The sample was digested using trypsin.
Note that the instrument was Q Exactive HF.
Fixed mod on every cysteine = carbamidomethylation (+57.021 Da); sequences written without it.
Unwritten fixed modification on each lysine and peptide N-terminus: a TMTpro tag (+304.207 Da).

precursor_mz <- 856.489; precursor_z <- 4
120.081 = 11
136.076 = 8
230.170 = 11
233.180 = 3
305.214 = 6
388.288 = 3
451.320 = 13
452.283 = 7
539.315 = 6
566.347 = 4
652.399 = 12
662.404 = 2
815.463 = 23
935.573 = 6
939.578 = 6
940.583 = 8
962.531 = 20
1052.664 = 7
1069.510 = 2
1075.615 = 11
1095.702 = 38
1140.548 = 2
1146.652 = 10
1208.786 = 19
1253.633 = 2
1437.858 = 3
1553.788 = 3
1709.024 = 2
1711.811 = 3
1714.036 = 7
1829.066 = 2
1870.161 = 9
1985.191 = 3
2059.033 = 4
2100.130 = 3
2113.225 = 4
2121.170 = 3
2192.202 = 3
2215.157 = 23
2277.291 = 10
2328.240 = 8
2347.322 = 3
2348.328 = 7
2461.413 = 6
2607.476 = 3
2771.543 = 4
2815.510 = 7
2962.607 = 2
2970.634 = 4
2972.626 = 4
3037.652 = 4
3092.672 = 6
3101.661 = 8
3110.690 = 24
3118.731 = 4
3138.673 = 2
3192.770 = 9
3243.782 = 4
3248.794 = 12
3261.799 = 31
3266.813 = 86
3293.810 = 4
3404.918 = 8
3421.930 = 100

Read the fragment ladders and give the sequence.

A neutral mass of 3421.927 Da follows from the precursor at m/z 856.489 with charge 4+.

Take water plus a proton (19.018) as the start and read the y series from the C-terminus:
y1 451.320: +432.302 = K(+304.21)
y2 566.347: +115.027 = D
y4 1095.702: +529.355 = maybe K(+304.21) + P; order not shown
y5 1208.786: +113.084 = L/I
y7 1437.858: +229.072 = maybe D + N; order not shown
y8 1870.161: +432.303 = K(+304.21)
y9 1985.191: +115.030 = D
y11 2277.291: +292.100 = maybe E + Y; order not shown
y12 2348.328: +71.037 = A
y13 2461.413: +113.085 = L/I
y15 2771.543: +310.130 = maybe F + Y; order not shown
Remaining mass between the last y ion and MH+: 651.39 = unidentified residues

From the N-terminus, the b series, with one proton (1.007) as its origin:
b1 452.283: +451.276 = F with the terminal +304.21
b2 539.315: +87.032 = S
b3 652.399: +113.084 = L/I
b4 815.463: +163.064 = Y
b5 962.531: +147.068 = F
b6 1075.615: +113.084 = L/I
b7 1146.652: +71.037 = A
b? 1553.788: +407.136 = unidentified residues
b? 2100.130: +546.342 = maybe K(+304.21) + N; order not shown
b? 2215.157: +115.027 = D
b? 2328.240: +113.083 = L/I
b? 2972.626: +644.386 = unidentified residues
Last b ion to whole peptide (MH+, less water): 432.30 = K(+304.21)

Joining the ladders at b 2100.130 and y 1437.858: 114.05 = N

So far the sequence reads FSLYFLA[292.100]DKNDL[529.355]DK, with masses in place of the unread parts. Each L may be isoleucine.

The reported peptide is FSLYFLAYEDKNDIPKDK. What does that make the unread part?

YE accounts for the 292.100 gap (calc. 292.106).
PK[TMTpro] accounts for the 529.355 gap (calc. 529.355).
The whole peptide comes to 3421.928 Da, against 3421.927 measured.

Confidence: 99%
Annotation: 120.081 is Imm-F; 136.076 is Imm-Y; 305.214 is tag ion; 451.320 is y1; 452.283 is b1; 539.315 is b2; 566.347 is y2; 652.399 is b3; 662.404 is y6(2+); 815.463 is b4; 962.531 is b5; 1075.615 is b6; 1095.702 is y4; 1146.652 is b7; 1208.786 is y5; 1437.858 is y7; 1553.788 is b10; 1870.161 is y8; 1985.191 is y9; 2100.130 is b12; 2215.157 is b13; 2277.291 is y11; 2328.240 is b14; 2348.328 is y12; 2461.413 is y13; 2771.543 is y15; 2972.626 is b17